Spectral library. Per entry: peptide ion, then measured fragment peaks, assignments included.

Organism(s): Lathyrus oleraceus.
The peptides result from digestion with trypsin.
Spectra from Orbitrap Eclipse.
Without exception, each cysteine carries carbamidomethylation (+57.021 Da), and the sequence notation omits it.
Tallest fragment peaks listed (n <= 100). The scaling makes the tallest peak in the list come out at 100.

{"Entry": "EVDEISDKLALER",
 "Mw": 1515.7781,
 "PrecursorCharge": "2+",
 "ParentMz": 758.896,
 "ms2": [[102.055, 3, "a1"], [129.102, 4], [156.101, 1], [175.119, 13, "y1"], [181.524, 1], [183.113, 13], [185.055, 1], [201.123, 32, "a2"], [211.108, 7, "b2-H2O"], [215.103, 2, "int VD"], [215.139, 3, "int EI-CO"], [217.082, 4, "int DE-CO"], [226.119, 1], [229.119, 5, "b2"], [243.135, 1, "int EI"], [244.130, 1, "int DK"], [245.077, 26, "int DE"], [263.087, 2], [287.136, 1, "y2-NH3"], [298.140, 2], [304.162, 5, "y2"], [312.156, 2], [313.150, 1, "int SDK-H2O"], [326.135, 18, "b3-H2O"], [331.161, 1, "int SDK"], [344.146, 9, "b3"], [358.161, 4, "int DEI"], [365.234, 1, "y6++"], [372.141, 2], [374.122, 1], [417.247, 7, "y3"], [426.234, 1], [427.183, 5], [437.166, 3], [444.247, 2, "int ISDK"], [445.194, 4, "a4"], [455.178, 11, "b4-H2O"], [466.265, 7, "y8++"], [473.189, 20, "b4"], [487.204, 2], [488.284, 17, "y4"], [515.286, 1], [522.259, 1], [522.807, 10, "y9++"], [540.268, 1], [558.279, 2, "a5"], [568.264, 2, "b5-H2O"], [578.323, 6, "y10-H2O++"], [586.274, 2, "b5"], [587.328, 14, "y10++"], [601.368, 19, "y5"], [608.843, 4], [628.368, 2], [635.838, 2, "y11-H2O++"], [644.841, 29, "y11++"], [655.294, 2, "b6-H2O"], [694.377, 9, "y12++"], [699.370, 1], [729.462, 31, "y6"], [730.374, 1], [740.882, 4], [749.892, 42, "prec-H2O++"], [787.897, 2], [827.467, 1, "y7-NH3"], [837.426, 1], [844.490, 21, "y7"], [871.467, 1], [887.961, 4], [898.442, 1], [913.508, 4, "y8-H2O"], [914.495, 3, "y8-NH3"], [931.520, 100, "y8"], [937.492, 3], [1011.500, 2, "b9-H2O"], [1026.581, 1], [1029.503, 2, "b9"], [1044.603, 35, "y9"], [1082.527, 1], [1100.551, 2, "b10"], [1155.631, 2, "y10-H2O"], [1173.643, 10, "y10"], [1213.638, 1, "b11"], [1270.665, 2, "y11-H2O"], [1271.645, 1, "y11-NH3"], [1288.672, 28, "y11"], [1342.674, 1, "b12"]]}
Estimated probability: 0.99

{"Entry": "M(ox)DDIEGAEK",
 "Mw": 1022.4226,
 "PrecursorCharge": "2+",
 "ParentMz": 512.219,
 "ms2": [[84.044, 15, "imm(E-H2O)"], [84.080, 63, "imm(K-NH3)"], [86.096, 51, "imm(L/I)"], [88.039, 5, "imm(D)"], [101.071, 9], [102.054, 16, "imm(E)"], [112.074, 13], [115.086, 5], [116.070, 7], [120.080, 8], [122.080, 16], [127.085, 7], [129.101, 88, "y1-H2O"], [130.085, 35, "y1-NH3"], [136.075, 26], [147.112, 54, "y1"], [153.065, 7], [157.133, 8], [158.091, 7], [159.111, 5], [175.118, 48], [185.091, 6], [185.163, 22], [191.084, 9], [195.111, 6], [199.070, 20, "b2-CH4SO"], [200.139, 5], [201.099, 5], [201.120, 9], [217.062, 16], [226.118, 7], [228.133, 23], [235.143, 17], [240.133, 12], [242.113, 5], [243.132, 5], [244.163, 22], [245.058, 8, "b2-H2O"], [246.044, 5], [258.143, 27, "y2-H2O"], [263.067, 35, "b2"], [267.146, 5], [274.185, 5], [276.154, 23, "y2"], [286.066, 9], [286.101, 7], [296.087, 11], [303.212, 7], [311.169, 6], [314.096, 23, "b3-CH4SO"], [329.181, 13, "y3-H2O"], [330.174, 14], [347.190, 20, "y3"], [353.145, 5], [354.127, 23], [378.094, 36, "b3"], [381.178, 5], [386.187, 5], [387.145, 7], [399.207, 22], [404.158, 6], [404.211, 85, "y4"], [427.174, 8], [443.690, 15], [452.210, 6], [462.723, 10], [463.181, 8], [470.258, 17], [471.213, 21], [472.181, 6], [480.216, 85, "prec-CH4SO++"], [484.298, 100], [490.769, 5], [494.688, 5], [495.236, 6], [503.275, 32], [503.700, 17, "prec-NH3++"], [503.761, 23], [515.244, 31, "y5-H2O"], [522.792, 10], [533.253, 85, "y5"], [540.190, 9], [646.228, 7], [646.336, 64, "y6"], [655.329, 5], [658.284, 6], [695.365, 28], [736.345, 8], [744.339, 6, "y7-NH3"], [761.365, 76, "y7"], [768.347, 5], [782.356, 7], [796.409, 17], [811.457, 6], [838.443, 6], [849.426, 7], [876.386, 38, "y8"], [886.370, 40], [895.440, 8], [924.431, 7]]}
Estimated probability: 0.99

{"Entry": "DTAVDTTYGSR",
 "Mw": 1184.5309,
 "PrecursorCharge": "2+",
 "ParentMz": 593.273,
 "ms2": [[126.055, 3], [129.102, 1], [143.118, 8, "int AV-CO"], [144.065, 7], [145.097, 1, "int TA-CO"], [153.066, 1], [171.076, 3], [171.113, 2, "int AV"], [173.055, 1], [173.092, 1, "int TA"], [175.119, 3, "y1"], [189.087, 15, "a2"], [199.071, 41, "b2-H2O"], [215.103, 1, "int VD"], [217.082, 10, "b2"], [225.087, 2], [242.114, 3], [244.093, 2], [253.093, 3], [262.151, 1, "y2"], [270.109, 60, "b3-H2O"], [286.140, 3, "int AVD"], [288.119, 11, "b3"], [300.120, 2], [302.147, 2, "y3-NH3"], [319.173, 7, "y3"], [359.193, 3, "a4"], [387.188, 4, "b4"], [391.177, 1, "y7-H2O++"], [440.712, 1, "y8-H2O++"], [465.210, 2, "y4-NH3"], [482.237, 11, "y4"], [583.284, 13, "y5"], [640.305, 2], [666.321, 2, "y6-H2O"], [684.331, 39, "y6"], [755.333, 2], [756.397, 1], [781.347, 9, "y7-H2O"], [782.331, 2, "y7-NH3"], [799.358, 100, "y7"], [869.486, 1], [880.415, 4, "y8-H2O"], [898.426, 43, "y8"], [951.451, 2, "y9-H2O"], [969.462, 27, "y9"]]}
Estimated probability: 0.99

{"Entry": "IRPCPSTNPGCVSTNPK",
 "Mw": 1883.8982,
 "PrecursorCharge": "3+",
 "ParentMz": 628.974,
 "ms2": [[115.086, 2], [127.086, 3, "b2-NH3++"], [129.102, 4, "y1-H2O"], [133.043, 6, "imm(C(cam))"], [147.113, 4, "y1"], [155.081, 7, "int PG"], [157.097, 3], [167.081, 3], [172.108, 4], [212.103, 2, "int NP"], [216.098, 4, "int TN"], [224.103, 6], [226.155, 7, "y2-H2O"], [230.096, 6, "int PC-CO"], [232.111, 5, "int CV-CO"], [235.071, 3], [244.166, 32, "y2"], [250.145, 5], [253.166, 26, "b2-NH3"], [258.091, 16, "int PC"], [260.107, 3, "int CV"], [264.142, 3, "b4++"], [267.164, 3], [270.193, 20, "b2"], [287.118, 6], [312.668, 6, "b5++"], [315.113, 14, "int PGC"], [323.173, 5], [333.675, 4], [341.182, 6, "y3-NH3"], [347.179, 5, "b6-H2O++"], [356.185, 5, "b6++"], [358.209, 10, "y3"], [382.174, 2], [386.188, 3], [388.698, 4], [397.704, 7, "b7-H2O++"], [400.183, 5, "int PSTN"], [403.198, 4, "y7++"], [414.183, 8, "int PGCV"], [423.209, 3], [432.215, 3], [436.267, 7], [445.719, 3], [446.215, 3], [454.725, 6, "b8-H2O++"], [459.257, 10, "y4"], [463.730, 5, "b8++"], [480.235, 78, "y9++"], [499.281, 4, "a4"], [510.246, 2, "b4-NH3"], [512.256, 2, "b9++"], [520.231, 7], [523.250, 3], [527.277, 41, "b4"], [529.264, 3, "y5-NH3"], [532.255, 14, "b10-NH3++"], [540.767, 3, "b10++"], [546.289, 54, "y5"], [562.232, 2], [617.629, 3], [623.300, 8, "prec-NH3+++"], [623.633, 17, "prec-NH3+++ isotope"], [645.357, 40, "y6"], [657.267, 4, "int PCPSTN"], [669.368, 3], [683.366, 5, "a6"], [693.352, 7, "b6-H2O"], [698.296, 3], [699.283, 5], [711.362, 18, "b6"], [716.305, 8], [728.386, 4], [768.379, 6], [784.413, 11, "a7"], [788.364, 3, "y7-NH3"], [794.397, 19, "b7-H2O"], [805.387, 45, "y7"], [811.420, 3], [812.408, 23, "b7"], [813.399, 14], [829.432, 12], [835.932, 2], [862.408, 54, "y8"], [881.429, 7], [882.431, 9], [890.429, 3], [891.417, 5], [898.456, 24, "a8"], [908.441, 3, "b8-H2O"], [909.428, 8, "b8-NH3"], [926.451, 100, "b8"], [941.444, 2, "y9-H2O"], [942.441, 4, "y9-NH3"], [959.460, 81, "y9"], [1073.502, 6, "y10"], [1080.523, 8, "b10"], [1084.473, 2], [1149.549, 2], [1240.551, 2, "b11"]]}
Estimated probability: 0.99